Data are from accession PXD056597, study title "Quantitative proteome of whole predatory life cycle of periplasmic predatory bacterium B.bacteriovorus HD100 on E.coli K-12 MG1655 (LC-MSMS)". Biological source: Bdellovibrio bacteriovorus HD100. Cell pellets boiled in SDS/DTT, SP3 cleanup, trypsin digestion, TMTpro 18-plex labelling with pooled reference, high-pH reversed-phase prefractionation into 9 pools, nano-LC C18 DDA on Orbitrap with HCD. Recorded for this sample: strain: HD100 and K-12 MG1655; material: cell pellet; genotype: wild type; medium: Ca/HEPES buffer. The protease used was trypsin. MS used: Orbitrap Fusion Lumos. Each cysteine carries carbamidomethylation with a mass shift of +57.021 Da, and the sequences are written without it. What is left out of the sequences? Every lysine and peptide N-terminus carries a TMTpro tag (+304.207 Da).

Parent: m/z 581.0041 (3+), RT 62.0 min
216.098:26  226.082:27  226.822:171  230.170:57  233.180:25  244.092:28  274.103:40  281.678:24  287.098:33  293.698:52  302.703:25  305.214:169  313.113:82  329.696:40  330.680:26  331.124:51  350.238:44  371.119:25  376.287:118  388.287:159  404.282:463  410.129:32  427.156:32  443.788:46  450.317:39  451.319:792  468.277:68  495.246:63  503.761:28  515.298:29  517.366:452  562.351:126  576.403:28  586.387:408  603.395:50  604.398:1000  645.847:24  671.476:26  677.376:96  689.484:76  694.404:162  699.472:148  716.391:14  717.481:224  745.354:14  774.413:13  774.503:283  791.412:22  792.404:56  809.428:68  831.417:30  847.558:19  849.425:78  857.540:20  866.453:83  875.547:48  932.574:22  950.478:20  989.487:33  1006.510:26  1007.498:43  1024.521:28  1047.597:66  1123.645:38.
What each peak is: 604.398 = b3, 451.319 = y1, 404.282 = b1, 517.366 = b2, 586.387 = b3-H2O, 774.503 = b5, 717.481 = b4, 305.214 = intact tag, 694.404 = y3, 699.472 = b4-H2O, 562.351 = y2-H2O, 376.287 = a1, 677.376 = y3-NH3, 866.453 = y5, 849.425 = y5-NH3, 689.484 = a4, 809.428 = y4, 1047.597 = b8, 792.404 = y4-NH3, 331.124 = internal-GTGD, 875.547 = b6, 1007.498 = y7-NH3, 274.103 = internal-TGD, 287.098 = internal-GDN, 576.403 = a3, 244.092 = internal-NE, 503.761 = y7-H2O²⁺, 1024.521 = y7, 226.082 = internal-NE-H2O, 1006.510 = y7-H2O, 216.098 = internal-GTG, 281.678 = y2-H2O²⁺, 932.574 = b7, 950.478 = y6-NH3, 857.540 = b6-H2O, 847.558 = a6
Rank 1: VISIGTGDNEK, 99%
Modified residues: only the fixed ones
Elemental formula: C63[13C]14H131N15[15N]4O25
Monoisotopic mass: 1739.9915 Da
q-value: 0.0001
Protein: Glutamine--fructose-6-phosphate aminotransferase [isomerizing] (glmS, Q6MHW0)
Protein positions: 563-573
Organism: Bdellovibrio bacteriovorus
Neutral mass: 1739.990 Da